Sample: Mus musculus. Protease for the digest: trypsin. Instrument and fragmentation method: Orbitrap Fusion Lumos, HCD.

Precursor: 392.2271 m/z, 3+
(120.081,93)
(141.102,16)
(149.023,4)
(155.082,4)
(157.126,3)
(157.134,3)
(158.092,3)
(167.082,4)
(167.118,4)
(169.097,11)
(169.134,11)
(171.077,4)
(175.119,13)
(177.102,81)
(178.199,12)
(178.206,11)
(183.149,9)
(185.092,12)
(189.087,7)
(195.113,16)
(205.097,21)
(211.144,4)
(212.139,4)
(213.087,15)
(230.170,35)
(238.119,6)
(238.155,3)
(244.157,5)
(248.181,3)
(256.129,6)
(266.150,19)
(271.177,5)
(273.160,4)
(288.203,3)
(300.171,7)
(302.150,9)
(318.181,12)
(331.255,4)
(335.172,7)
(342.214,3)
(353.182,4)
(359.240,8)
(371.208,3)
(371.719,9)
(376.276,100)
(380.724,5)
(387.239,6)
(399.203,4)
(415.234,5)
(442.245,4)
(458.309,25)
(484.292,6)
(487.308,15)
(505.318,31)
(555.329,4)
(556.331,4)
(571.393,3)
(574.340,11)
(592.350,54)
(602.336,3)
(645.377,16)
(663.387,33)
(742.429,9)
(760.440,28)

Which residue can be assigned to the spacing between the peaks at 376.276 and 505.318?
Peak-to-peak difference 129.042; matches glutamate (E), residue mass 129.043.

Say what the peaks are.
y1 +K(tmt) = 376.276 | y2 +E = 505.318 | y3 +S = 592.350 | y4 +A = 663.387 | y5 +P = 760.440 | y5++ = 380.724 | b2 +GF = 205.097 | b3 +L = 318.181 | b4 +P = 415.234 | y2-H2O = 487.308 | y2-H2O++ = 244.157 | y3-H2O = 574.340 | y4-H2O = 645.377 | y5-H2O = 742.429 | y5-H2O++ = 371.719 | b3-H2O = 300.171 | a2 = 177.102 | a4 = 387.239 | internal-PA-CO = 141.102 | internal-PP-CO = 167.118 | internal-PA = 169.097 | internal-LP-CO = 183.149 | internal-PP = 195.113 | internal-LP = 211.144 | internal-PAS-H2O = 238.119 | internal-PAS = 256.129 | internal-PPA = 266.150 | internal-PPAS = 353.182 | Imm-F = 120.081 | tag ion = 230.170

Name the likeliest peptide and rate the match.
GFLPPASEK(tmt)
Probability correct: 99%
Not ruled out: none close

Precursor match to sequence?
Computed m/z 392.2272, giving -0.2 ppm error.